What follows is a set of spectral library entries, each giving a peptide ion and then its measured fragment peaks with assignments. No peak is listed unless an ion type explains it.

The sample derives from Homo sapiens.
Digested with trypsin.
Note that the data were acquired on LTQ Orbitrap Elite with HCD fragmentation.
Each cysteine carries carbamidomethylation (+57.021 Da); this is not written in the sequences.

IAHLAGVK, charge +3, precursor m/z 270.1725
129.102	59 "y1-H2O"
130.086	52 "y1-NH3"
147.112	55 "y1"
181.108	38 "AH-CO internal"
185.128	8 "b2"
209.103	100 "AH internal"
223.154	14 "HL-CO internal"
242.149	22 "LAG internal"
246.180	10 "y2"
251.149	20 "HL internal"
303.202	23 "y3"
304.174	9 "b3-H2O"
312.694	61 "y6^2"
322.187	48 "b3"
341.218	5 "LAGV internal"
348.212	19 "y7^2"
374.238	41 "y4"
379.207	12 "HLAG internal"
487.323	65 "y5"
624.381	4 "y6"
Est. probability: 0.99